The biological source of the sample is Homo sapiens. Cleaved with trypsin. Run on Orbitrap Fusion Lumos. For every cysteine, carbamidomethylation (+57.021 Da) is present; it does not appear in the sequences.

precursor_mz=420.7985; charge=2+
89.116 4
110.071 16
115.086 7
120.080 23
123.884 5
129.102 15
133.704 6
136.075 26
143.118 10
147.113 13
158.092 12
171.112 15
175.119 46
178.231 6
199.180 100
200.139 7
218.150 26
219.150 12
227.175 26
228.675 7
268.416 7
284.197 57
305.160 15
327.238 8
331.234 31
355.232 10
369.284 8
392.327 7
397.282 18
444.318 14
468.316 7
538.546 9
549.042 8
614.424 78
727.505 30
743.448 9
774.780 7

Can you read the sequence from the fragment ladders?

The precursor sits at m/z 420.7985 with charge 2+, so the neutral mass is 839.582 Da.

y series (read from the C-terminus; start 19.018, water plus a proton):
y1 147.113: +128.095 = K
y2 218.150: +71.037 = A
y3 331.234: +113.084 = L/I
y4 444.318: +113.084 = L/I
y6 614.424: +170.106 = a gap (could be A + V, or G + L/I, in either order)
y7 727.505: +113.081 = L/I
Beyond the last y ion, up to the whole peptide (MH+): 113.08 = L/I

b series read N-terminus first; origin at a proton (1.007):
b2 227.175: +226.168 = perhaps L/I + L/I
b3 284.197: +57.022 = G
b4 397.282: +113.085 = L/I

Record: peptide LLGIILAK, matched; mass 839.584 Da, calculated. Note that the steps do not separate L from I.

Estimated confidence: 99%
Identified fragments:
147.113: y1 +K
218.150: y2 +A
331.234: y3 +L
444.318: y4 +I
614.424: y6 +GI
727.505: y7 +L
227.175: b2 +LL
284.197: b3 +G
397.282: b4 +I
129.102: y1-H2O
200.139: y2-H2O
199.180: a2
369.284: a4
143.118: internal LG-CO
171.112: internal LG